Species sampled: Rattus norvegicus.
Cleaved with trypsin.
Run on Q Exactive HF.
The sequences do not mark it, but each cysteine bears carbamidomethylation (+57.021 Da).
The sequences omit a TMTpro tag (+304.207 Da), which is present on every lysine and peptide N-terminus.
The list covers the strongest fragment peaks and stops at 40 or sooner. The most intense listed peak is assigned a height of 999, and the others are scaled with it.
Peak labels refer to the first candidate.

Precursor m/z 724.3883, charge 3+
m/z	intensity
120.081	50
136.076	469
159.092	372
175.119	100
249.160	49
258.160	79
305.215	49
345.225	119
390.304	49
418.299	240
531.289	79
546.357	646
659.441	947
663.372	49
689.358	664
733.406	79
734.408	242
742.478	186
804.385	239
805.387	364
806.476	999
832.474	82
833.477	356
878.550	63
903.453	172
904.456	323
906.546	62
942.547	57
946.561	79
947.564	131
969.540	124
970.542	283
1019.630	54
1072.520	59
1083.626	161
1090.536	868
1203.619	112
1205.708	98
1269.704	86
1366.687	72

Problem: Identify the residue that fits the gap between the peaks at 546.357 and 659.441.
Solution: The residue mass of leucine or isoleucine (L/I) is 113.084, which matches the gap of 113.084.

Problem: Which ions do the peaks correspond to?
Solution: {"175.119": "y1 +R", "345.225": "y3 +GL", "531.289": "y5 +GE", "689.358": "y7 +GT", "804.385": "y8 +D", "903.453": "y9 +V", "418.299": "b1 +I", "546.357": "b2 +Q", "659.441": "b3 +L", "806.476": "b4 +M[Oxidation]", "969.540": "b5 +Y", "742.478": "b4-CH4SO", "390.304": "a1", "136.076": "imm. Y", "159.092": "imm. W", "305.215": "tag ion"}

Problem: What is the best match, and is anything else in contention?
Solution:
#1 IQLM[Oxidation]YIWVDGTGEGLR (high, 99%)